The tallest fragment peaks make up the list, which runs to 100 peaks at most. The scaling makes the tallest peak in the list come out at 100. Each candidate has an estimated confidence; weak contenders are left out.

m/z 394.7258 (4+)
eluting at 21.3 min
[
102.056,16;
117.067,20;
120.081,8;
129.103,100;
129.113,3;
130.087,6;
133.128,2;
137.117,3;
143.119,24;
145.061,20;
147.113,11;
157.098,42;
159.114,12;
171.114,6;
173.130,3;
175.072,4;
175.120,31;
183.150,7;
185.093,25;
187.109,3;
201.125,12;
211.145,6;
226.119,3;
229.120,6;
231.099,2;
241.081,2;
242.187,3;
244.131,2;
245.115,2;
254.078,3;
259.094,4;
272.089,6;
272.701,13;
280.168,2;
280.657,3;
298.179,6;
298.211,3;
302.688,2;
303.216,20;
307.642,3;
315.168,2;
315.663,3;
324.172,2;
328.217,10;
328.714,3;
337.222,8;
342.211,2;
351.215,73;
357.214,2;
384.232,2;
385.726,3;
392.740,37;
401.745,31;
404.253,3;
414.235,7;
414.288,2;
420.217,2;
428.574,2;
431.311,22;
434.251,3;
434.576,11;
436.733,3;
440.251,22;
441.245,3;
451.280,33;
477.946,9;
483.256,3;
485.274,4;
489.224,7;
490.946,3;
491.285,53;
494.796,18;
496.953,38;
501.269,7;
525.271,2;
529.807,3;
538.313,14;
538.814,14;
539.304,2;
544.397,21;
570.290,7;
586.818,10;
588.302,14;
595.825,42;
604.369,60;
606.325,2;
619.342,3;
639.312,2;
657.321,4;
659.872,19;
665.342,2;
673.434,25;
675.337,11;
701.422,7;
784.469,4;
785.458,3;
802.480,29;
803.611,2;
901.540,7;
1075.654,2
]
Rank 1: SGLKDSSVEELKKR
Est. probability: 0.99
Not ruled out: nothing close
Molecular formula: C66H118N20O24 | Source protein: RNA polymerase II-associated protein 3 (RPAP3, Q9H6T3) | Position in protein: 649-662 | Measured neutral mass: 1574.874 Da | Stretches of unproven order: none
Fragment annotation: 175.120 y1, 303.216 y2, 431.311 y3, 544.397 y4, 272.701 y4²⁺, 673.434 y5, 337.222 y5²⁺, 802.480 y6, 401.745 y6²⁺, 901.540 y7, 451.280 y7²⁺, 494.796 y8²⁺, 538.313 y9²⁺, 595.825 y10²⁺, 659.872 y11²⁺, 440.251 y11³⁺, 477.946 y12³⁺, 496.953 y13³⁺, 145.061 b2, 501.269 b5, 588.302 b6, 675.337 b7, 414.288 y3-NH3, 328.217 y5-H2O²⁺, 784.469 y6-H2O, 785.458 y6-NH3, 392.740 y6-H2O²⁺, 586.818 y10-H2O²⁺, 483.256 b5-H2O, 570.290 b6-H2O, 657.321 b7-H2O, 117.067 a2, 143.119 internal GL-CO, 159.114 internal SV-CO, 171.114 internal GL, 175.072 internal SS, 187.109 internal SV, 201.125 internal VE-CO, 229.120 internal VE, 231.099 internal EE-CO, 241.081 internal EE-H2O, 242.187 internal LK, 244.131 internal KD, 259.094 internal EE, 357.214 internal LKD, 414.235 internal GLKD, 102.056 imm E, 129.113 imm R, 538.814 y9²⁺ 13C

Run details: Organism of origin: Homo sapiens. The sample: extract: whole proteome; method: triplex SILAC (light/medium/heavy), basic reversed-phase fractionation, Q Exactive; silac mix: light DMSO, medium lenalidomide 1 uM, heavy lenalidomide 10 uM; fraction: 15. The proteins were cleaved with trypsin. Fragmented by HCD.